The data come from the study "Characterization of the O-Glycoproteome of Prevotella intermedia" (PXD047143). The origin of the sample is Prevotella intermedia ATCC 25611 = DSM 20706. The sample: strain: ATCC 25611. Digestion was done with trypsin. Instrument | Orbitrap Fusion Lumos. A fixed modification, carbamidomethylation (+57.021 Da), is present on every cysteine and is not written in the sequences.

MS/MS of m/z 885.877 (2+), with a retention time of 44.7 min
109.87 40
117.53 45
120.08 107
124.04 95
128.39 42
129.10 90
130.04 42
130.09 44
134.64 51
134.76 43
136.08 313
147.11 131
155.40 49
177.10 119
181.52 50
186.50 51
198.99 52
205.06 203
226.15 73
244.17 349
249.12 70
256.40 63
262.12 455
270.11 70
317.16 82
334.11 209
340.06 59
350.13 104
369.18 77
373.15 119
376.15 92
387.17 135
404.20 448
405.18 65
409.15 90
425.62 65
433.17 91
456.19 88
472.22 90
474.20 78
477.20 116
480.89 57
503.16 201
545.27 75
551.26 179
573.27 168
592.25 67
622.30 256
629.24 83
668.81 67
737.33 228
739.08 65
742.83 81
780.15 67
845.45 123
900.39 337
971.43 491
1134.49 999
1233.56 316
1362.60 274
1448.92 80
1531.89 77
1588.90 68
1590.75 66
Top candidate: GFGM[+15.9949]EVYAYDAFCPK [0.99]
Modified residues: oxidation on M4
Molecular formula: C81H111N17O24S2
Backbone bonds with an ion: 12 of 14
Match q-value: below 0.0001
Observed mass: 1769.739 Da
Fragment matches: imm. F at 120.08 | y(1)-18 at 129.10 | y(1)-17 at 130.09 | imm. Y at 136.08 | y(1) at 147.11 | a(2) at 177.10 | internal-GM[+15.9949] at 205.06 | y(2)-18 at 226.15 | y(2) at 244.17 | b(3) at 262.12 | internal-GM[+15.9949]E at 334.11 | internal-AYD at 350.13 | internal-M[+15.9949]EV at 376.15 | y(3)-17 at 387.17 | y(3) at 404.20 | b(4) at 409.15 | internal-GM[+15.9949]EV at 433.17 | b(5)-64 at 474.20 | y(4) at 551.26 | b(6)-64 at 573.27 | y(5) at 622.30 | y(6) at 737.33 | y(7) at 900.39 | y(8) at 971.43 | y(9) at 1134.49 | y(10) at 1233.56 | y(11) at 1362.60